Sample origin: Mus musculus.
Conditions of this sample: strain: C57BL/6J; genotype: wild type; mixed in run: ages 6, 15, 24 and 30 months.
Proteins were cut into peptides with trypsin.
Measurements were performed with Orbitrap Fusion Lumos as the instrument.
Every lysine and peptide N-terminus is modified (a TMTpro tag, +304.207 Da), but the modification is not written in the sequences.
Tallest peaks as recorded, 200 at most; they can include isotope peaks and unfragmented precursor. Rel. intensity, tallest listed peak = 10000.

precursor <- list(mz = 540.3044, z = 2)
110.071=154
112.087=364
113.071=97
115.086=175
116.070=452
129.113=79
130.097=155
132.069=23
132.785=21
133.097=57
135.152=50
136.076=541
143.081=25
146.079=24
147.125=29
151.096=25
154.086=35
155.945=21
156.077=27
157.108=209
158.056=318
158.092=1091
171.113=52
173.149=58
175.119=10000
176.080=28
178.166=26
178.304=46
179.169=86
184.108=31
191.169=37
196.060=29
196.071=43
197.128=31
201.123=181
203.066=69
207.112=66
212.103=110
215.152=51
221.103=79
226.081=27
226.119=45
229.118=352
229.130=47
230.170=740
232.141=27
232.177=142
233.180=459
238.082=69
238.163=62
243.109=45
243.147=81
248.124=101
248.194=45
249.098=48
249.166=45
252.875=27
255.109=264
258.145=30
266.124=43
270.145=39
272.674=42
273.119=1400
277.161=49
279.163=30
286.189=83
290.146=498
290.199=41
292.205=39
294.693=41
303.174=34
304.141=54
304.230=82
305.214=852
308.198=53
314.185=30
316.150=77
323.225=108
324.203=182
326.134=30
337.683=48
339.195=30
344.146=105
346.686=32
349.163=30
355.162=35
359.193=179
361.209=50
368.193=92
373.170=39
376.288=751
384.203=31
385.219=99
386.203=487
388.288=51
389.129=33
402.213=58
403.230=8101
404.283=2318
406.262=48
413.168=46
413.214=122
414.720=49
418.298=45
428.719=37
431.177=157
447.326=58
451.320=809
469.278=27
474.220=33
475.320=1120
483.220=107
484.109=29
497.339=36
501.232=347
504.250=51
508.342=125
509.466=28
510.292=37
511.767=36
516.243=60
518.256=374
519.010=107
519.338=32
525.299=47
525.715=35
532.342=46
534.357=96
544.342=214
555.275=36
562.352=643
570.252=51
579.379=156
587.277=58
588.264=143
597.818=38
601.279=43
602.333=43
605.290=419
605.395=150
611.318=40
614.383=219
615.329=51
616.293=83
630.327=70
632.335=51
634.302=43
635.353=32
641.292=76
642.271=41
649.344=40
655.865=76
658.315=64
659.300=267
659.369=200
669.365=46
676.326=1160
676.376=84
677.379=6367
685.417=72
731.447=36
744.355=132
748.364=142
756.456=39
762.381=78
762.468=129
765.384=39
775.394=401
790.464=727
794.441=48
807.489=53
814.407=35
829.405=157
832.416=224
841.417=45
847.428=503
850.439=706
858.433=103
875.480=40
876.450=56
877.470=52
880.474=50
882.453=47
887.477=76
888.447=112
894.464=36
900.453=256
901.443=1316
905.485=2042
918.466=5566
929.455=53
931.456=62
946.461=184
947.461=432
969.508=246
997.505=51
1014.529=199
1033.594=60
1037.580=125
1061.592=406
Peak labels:
| m/z | ion |
|---|---|
| 112.087 | imm(R-NH3) |
| 129.113 | imm(R) |
| 135.152 | reporter |
| 157.108 | y(1)-H2O |
| 158.092 | y(1)-NH3 |
| 175.119 | y(1) |
| 201.123 | internal DL-CO |
| 203.066 | internal SD |
| 229.118 | internal DL |
| 273.119 | y(2)-NH3 |
| 290.146 | y(2) |
| 305.214 | cleaved tag |
| 316.150 | internal SDL |
| 344.146 | internal DLD |
| 376.288 | a(1) |
| 385.219 | y(3)-H2O |
| 386.203 | y(3)-NH3 |
| 403.230 | y(3) |
| 404.283 | b(1) |
| 431.177 | internal SDLD |
| 447.326 | a(2) |
| 475.320 | b(2) |
| 501.232 | y(4)-NH3 |
| 518.256 | y(4) |
| 534.357 | a(3) |
| 544.342 | b(3)-H2O |
| 562.352 | b(3) |
| 587.277 | y(5)-H2O |
| 588.264 | y(5)-NH3 |
| 605.290 | y(5) |
| 658.315 | y(6)-H2O |
| 659.300 | y(6)-NH3 |
| 659.369 | b(4)-H2O |
| 676.326 | y(6) |
| 677.379 | b(4) |
| 762.468 | a(5) |
| 790.464 | b(5) |
| 887.477 | b(6)-H2O |
| 905.485 | b(6) |
Possible sequences: {"VASDLDR": "99%"}
Mods: only the fixed ones | Error: -0.1 ppm | Matched intensity: 65% | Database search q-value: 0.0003 | Measured neutral mass: 1078.594 Da